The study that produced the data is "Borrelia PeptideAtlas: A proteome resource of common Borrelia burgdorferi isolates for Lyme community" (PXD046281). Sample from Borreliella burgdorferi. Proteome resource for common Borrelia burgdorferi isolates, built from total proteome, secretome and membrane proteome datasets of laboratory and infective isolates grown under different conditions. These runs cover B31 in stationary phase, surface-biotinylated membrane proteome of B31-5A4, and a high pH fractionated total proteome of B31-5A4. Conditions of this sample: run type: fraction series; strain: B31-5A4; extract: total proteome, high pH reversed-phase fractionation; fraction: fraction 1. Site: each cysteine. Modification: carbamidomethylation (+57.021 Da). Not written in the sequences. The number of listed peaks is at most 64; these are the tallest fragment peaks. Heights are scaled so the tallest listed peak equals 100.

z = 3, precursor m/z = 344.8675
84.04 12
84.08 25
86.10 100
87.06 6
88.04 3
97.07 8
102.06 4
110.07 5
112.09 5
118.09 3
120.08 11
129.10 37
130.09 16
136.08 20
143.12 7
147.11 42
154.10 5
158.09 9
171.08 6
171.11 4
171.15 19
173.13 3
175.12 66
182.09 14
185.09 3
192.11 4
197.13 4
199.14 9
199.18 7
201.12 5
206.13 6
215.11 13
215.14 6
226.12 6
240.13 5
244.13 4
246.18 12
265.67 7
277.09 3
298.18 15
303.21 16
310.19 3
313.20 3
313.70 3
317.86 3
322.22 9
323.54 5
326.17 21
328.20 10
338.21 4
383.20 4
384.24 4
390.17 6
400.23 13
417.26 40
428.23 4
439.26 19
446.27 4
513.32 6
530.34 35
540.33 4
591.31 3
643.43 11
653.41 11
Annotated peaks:
175.12  y1 +R
303.21  y2 +K
417.26  y3 +N
530.34  y4 +L
265.67  y4 2+
643.43  y5 +I
322.22  y5 2+
277.09  b2 +M[+15.9949]E
390.17  b3 +I
158.09  y1-NH3
400.23  y3-NH3
513.32  y4-NH3
313.70  y5-NH3 2+
326.17  b3-CH4SO
439.26  b4-CH4SO
323.54  precursor-CH4SO 3+
84.04  immonium E-H2O
84.08  immonium K-NH3
86.10  immonium L/I
87.06  immonium N
102.06  immonium E
112.09  immonium R-NH3
Ranking:
- M[+15.9949]EIILNKR (confidence 99%)
Mods: oxidation on M1
Calculated mass: 1031.5798 Da
Error: +0.9 ppm
Matched intensity: 54%
Residues the ladder does not order: M1-E2